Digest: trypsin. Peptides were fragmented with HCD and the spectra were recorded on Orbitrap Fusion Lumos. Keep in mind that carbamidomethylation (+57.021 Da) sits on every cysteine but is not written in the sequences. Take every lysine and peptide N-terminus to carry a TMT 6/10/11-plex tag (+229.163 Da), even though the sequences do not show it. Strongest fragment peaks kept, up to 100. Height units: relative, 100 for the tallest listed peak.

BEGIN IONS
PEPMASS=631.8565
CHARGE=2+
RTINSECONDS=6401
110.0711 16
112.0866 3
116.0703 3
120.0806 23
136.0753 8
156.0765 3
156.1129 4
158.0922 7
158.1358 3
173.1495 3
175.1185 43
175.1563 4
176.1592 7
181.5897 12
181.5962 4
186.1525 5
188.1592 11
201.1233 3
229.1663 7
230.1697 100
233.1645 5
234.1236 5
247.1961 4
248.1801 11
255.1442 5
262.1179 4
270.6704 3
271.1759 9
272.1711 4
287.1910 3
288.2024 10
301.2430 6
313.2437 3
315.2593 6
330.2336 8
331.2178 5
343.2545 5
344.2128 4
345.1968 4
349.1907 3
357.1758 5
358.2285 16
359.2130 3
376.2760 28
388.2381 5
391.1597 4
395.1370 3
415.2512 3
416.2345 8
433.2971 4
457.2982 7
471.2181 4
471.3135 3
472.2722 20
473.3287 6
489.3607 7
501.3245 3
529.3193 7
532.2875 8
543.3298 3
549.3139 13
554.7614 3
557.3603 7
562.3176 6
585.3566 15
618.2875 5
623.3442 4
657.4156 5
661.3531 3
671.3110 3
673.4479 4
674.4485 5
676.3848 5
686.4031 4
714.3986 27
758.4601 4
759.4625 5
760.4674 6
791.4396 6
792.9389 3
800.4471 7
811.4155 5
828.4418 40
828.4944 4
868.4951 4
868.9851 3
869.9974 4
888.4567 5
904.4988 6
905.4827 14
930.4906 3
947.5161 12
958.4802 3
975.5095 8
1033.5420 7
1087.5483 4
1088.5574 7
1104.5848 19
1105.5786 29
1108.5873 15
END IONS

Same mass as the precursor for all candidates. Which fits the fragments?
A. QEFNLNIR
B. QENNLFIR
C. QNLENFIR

It is C, QNLENFIR. The b and y ion matches total 5 for A, 6 for B and 11 for C.

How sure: 99%
Identified fragments:
175.1185,y1
288.2024,y2
549.3139,y4
791.4396,y6
905.4827,y7
358.2285,b1
472.2722,b2
585.3566,b3
714.3986,b4
828.4418,b5
975.5095,b6
158.0922,y1-NH3
271.1759,y2-NH3
532.2875,y4-NH3
888.4567,y7-NH3
811.4155,b5-NH3
958.4802,b6-NH3
330.2336,a1
557.3603,a3
686.4031,a4
800.4471,a5
947.5161,a6
623.3442,p-NH3^2
357.1758,int NLE
391.1597,int ENF
471.2181,int NLEN
112.0866,imm(R-NH3)
120.0806,imm(F)
230.1697,intact tag
Likely also present: GEIFLDEEKK [z=3] - y1 376.2760, b2 416.2345, b3 529.3193, b4 676.3848, b6 904.4988, b7 1033.5420